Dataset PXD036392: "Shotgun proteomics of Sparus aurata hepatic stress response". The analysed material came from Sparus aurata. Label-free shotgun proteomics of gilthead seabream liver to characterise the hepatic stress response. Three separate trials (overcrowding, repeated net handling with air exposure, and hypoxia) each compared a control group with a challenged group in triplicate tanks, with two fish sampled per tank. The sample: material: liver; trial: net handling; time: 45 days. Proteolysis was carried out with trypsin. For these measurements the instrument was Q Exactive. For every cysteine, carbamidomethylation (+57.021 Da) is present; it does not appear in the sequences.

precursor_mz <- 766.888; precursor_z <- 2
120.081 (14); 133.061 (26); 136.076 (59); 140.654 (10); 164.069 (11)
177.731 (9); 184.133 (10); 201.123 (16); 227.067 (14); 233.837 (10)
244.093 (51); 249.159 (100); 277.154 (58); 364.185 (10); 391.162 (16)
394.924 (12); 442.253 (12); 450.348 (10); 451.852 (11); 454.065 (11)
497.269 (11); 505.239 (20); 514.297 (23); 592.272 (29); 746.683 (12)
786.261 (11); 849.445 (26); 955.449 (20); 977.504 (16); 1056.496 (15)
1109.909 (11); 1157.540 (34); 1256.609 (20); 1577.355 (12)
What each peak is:
ion	m/z
immonium Y	136.076
internal VT	201.123
a2	249.159
b2	277.154
internal YVT	364.185
y4	505.239
y5	592.272
y8	955.449
y9	1056.496
y10	1157.540
y11	1256.609
Hits:
- LYVTTSLYSGWDK (99%)
Formula: C72H105N15O22; Calculated monoisotopic mass: 1531.7559 Da; Share of listed intensity explained: 52%; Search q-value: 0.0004; Protein match: Methanethiol oxidase (SELENBP1, A0A671U4Y0); Residues: 387-399; Organism: Sparus aurata
Further peaks fit a co-eluting peptide: DQFYQSFTPEIR/2 at m/z 765.87, with b2 244.093, b3 391.162, y4 514.297, y7 849.445, y8 977.504